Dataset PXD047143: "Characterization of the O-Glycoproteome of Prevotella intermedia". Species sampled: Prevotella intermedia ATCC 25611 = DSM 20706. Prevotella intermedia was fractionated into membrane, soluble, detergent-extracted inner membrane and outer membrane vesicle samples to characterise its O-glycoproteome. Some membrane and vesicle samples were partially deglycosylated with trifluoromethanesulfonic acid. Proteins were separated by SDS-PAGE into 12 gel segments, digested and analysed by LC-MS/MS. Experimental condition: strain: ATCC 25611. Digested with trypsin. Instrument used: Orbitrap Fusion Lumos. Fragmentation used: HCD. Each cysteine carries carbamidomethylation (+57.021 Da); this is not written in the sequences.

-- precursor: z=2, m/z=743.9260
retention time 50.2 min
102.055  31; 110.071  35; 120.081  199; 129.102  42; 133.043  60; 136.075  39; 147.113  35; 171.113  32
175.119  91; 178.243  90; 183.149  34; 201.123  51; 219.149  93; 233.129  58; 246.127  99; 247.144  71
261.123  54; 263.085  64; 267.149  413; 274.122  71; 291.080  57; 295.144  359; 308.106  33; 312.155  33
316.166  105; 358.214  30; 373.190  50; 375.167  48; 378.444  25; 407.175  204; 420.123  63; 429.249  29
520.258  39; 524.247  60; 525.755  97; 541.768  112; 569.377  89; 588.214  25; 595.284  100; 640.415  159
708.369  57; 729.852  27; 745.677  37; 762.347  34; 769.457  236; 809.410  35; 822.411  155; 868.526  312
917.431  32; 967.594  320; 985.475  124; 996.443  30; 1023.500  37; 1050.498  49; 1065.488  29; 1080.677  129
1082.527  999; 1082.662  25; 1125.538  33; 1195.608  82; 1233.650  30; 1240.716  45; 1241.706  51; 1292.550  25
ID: VFCIVVEAPLIAR (prob. 0.99)
Molecular formula: C69H115N17O17S | Error: -0.2 ppm | Neutral mass: 1485.837 Da | Order taken from the database: V1-F2, P9-I11
Annotated peaks: 102.055 (imm(E)), 120.081 (imm(F)), 133.043 (imm(C(cam))), 175.119 (y1), 219.149 (a2), 247.144 (b2), 373.190 (internal-CIV), 407.175 (b3), 520.258 (b4), 569.377 (y5), 640.415 (y6), 769.457 (y7), 868.526 (y8), 967.594 (y9), 1080.677 (y10), 1240.716 (y11), 1241.706 (b11)